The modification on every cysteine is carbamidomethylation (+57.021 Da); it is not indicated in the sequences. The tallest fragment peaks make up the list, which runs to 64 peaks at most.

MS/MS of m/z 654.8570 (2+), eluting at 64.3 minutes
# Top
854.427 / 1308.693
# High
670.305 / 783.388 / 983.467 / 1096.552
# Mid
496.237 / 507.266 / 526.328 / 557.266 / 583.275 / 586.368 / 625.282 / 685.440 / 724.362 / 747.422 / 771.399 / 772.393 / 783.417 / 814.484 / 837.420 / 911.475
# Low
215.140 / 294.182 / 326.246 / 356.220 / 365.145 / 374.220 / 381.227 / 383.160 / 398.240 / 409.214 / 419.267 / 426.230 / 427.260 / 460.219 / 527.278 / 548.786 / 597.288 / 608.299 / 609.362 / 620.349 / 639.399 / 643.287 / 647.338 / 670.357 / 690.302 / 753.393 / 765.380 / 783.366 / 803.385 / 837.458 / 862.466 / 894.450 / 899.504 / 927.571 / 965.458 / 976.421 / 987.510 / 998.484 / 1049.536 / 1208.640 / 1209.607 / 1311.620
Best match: VLLEALSSSDFK - firm, 99%
Modifications: none
Chemical formula: C59H97N13O20
Calculated mass: 1307.6973 Da
Mass error: +1.7 ppm
Share of listed intensity explained: 45%
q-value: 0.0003
Residues the ladder does not order: V1-L2, F11-K12
Fragment matches:
y8+ 854.427
y9+ 983.467
y10+ 1096.552
y7+ 783.388
y6+ 670.305
y5+ 583.275
b5+ 526.328
y4+ 496.237
y3+ 409.214
y9-H2O+ 965.458
b6+ 639.399
b3+ 326.246
y10++ 548.786
internal-LLE 356.220
y2+ 294.182
y7-H2O+ 765.380

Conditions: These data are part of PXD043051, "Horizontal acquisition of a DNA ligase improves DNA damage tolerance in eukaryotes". The origin of the sample is Adineta vaga. Recorded for this sample: material: whole animal soluble protein extract. For digestion, trypsin was used. The instrument used was timsTOF Pro.